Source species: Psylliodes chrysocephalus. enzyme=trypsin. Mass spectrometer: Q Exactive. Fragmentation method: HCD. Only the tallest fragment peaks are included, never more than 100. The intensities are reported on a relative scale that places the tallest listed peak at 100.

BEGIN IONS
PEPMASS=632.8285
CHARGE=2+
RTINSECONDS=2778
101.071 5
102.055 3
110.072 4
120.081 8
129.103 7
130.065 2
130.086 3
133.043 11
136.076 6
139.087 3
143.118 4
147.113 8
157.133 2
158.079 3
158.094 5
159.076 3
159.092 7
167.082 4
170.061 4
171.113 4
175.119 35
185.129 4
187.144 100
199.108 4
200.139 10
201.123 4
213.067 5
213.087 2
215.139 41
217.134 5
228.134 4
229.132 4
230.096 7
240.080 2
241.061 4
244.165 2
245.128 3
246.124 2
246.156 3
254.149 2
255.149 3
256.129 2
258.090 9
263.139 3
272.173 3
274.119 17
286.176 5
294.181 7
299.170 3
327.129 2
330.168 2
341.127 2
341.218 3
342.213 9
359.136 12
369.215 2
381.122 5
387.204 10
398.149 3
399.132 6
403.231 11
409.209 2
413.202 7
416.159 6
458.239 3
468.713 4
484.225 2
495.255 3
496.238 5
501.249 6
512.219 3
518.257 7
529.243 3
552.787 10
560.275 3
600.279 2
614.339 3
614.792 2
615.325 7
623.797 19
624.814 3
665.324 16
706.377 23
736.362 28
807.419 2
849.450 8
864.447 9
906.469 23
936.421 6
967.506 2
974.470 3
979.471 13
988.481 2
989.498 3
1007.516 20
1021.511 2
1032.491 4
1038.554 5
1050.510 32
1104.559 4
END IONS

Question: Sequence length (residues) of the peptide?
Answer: Peptide length = 12 residues.

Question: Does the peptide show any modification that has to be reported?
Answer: No modification to report.

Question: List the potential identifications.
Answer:
1. TLADGTPLSDFK (0.90)

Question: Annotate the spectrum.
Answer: a2+ (187.144); b2+ (215.139); y10+ (1050.510); y6+ (706.377); y9+ (979.471); y8+ (864.447); immonium F (120.081); y1+ (147.113); y1-H2O+ (129.103); y2+ (294.181); int. PLSD (413.202); y4+ (496.238); b3+ (286.176); y10-H2O+ (1032.491); y1-NH3+ (130.086); int. PLSDF (560.275); y3+ (409.209); y7+ (807.419); int. GTP (256.129); int. GTPL (369.215)
Further peaks fit a co-eluting peptide: C[+57.0215]PTGLAFDLDR, 2+, precursor 632.80. Ions: y1+ (175.119); b2+ (258.090); b3+ (359.136); y3+ (403.231); b4+ (416.159); y4+ (518.257); b5+ (529.243); b6+ (600.279); y5+ (665.324); y6+ (736.362); y7+ (849.450); y8+ (906.469); y9+ (1007.516)